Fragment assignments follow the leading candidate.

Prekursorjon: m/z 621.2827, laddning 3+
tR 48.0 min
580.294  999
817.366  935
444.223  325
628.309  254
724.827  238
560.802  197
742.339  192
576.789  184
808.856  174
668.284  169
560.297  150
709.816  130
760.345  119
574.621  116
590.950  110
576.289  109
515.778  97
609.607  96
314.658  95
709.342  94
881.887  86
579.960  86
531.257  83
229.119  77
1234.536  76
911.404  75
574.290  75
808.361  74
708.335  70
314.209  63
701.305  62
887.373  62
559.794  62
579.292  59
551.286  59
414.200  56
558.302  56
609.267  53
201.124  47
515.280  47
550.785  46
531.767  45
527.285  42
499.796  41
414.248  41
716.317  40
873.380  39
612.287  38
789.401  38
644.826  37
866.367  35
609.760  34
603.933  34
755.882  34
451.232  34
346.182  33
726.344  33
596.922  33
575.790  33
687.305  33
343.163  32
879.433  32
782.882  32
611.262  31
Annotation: 444.223 (y4); 531.257 (y5 +S); 628.309 (y6 +P); 314.658 (y6^2); 611.262 (y11^2); 668.284 (y12^2 +N); 724.827 (y13^2 +L); 760.345 (y14^2 +A); 817.366 (y15^2 +N); 881.887 (y16^2 +E); 229.119 (b2 +VE); 343.163 (b3 +N); 414.200 (b4 +A); 527.285 (b5 +L); 1234.536 (b11); 716.317 (y13-NH3^2); 808.361 (y15-H2O^2); 808.856 (y15-NH3^2); 873.380 (y16-NH3^2); 201.124 (a2)
Leading candidate: VENALNNLDDNPSPGDR + a sodium ion in place of a proton (+21.982 Da) (site open) (90%)
From protein: Protein Shroom2 (Shroom2, A2ALU4)
Residues: 1377-1393
Protein's organism: Mus musculus
Measured neutral mass: 1860.826 Da

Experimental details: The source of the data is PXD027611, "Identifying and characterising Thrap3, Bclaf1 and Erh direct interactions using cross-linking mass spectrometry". Sample: Mus musculus. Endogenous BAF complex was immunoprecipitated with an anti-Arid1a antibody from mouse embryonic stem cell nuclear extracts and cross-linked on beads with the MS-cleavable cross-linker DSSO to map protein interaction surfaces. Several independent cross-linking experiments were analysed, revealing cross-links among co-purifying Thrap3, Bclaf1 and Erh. For digestion, trypsin was used. Acquisition: CID on Orbitrap Fusion Lumos.